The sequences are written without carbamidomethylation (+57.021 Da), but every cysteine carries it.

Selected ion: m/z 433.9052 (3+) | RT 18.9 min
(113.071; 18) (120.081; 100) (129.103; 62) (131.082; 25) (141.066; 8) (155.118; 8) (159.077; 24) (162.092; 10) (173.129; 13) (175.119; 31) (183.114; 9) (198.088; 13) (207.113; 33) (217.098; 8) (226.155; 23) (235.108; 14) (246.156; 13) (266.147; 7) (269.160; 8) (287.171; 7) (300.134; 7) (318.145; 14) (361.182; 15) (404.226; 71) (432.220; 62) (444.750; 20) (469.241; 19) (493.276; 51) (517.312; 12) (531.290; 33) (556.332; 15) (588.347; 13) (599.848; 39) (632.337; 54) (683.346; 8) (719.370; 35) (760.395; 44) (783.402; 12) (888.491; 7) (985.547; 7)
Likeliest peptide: GTGVPKGDALGTAR (0.99)
PTMs: none
Formula: C54H94N18O19
Calculated monoisotopic mass: 1298.6943 Da
Precursor mass error: -0.4 ppm
Matched intensity: 38%
Cleavages seen: 9 of 13
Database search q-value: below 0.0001
Protein match: Cyclic pyranopterin monophosphate synthase (moaC, Q0RC12)
Residues whose order the peaks leave open: G1-T2, G3-V4, G7-D8, G11-T12
Ion assignments:
- a2, 131.082
- b2-H2O, 141.066
- b2, 159.077
- y1, 175.119
- b3-H2O, 198.088
- y2, 246.156
- y4, 404.226
- y9(2+), 444.750
- int(PKGDA), 469.241
- y10(2+), 493.276
- y5, 517.312
- y6, 588.347
- y8, 760.395
- b9, 783.402
- y9, 888.491
- y10, 985.547
Probably mixed in: FSTVAGER/2 at m/z 433.72, with b2 235.108, y3 361.182, y4 432.220, y5 531.290, y6 632.337, y7 719.370

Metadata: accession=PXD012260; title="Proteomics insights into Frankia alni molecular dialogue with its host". Origin (species): Frankia alni ACN14a. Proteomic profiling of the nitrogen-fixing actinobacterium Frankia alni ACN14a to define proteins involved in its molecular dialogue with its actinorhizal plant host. The sample: strain: ACN14a. Digestion enzyme: trypsin. The mass spectrometer used for acquisition was Q Exactive.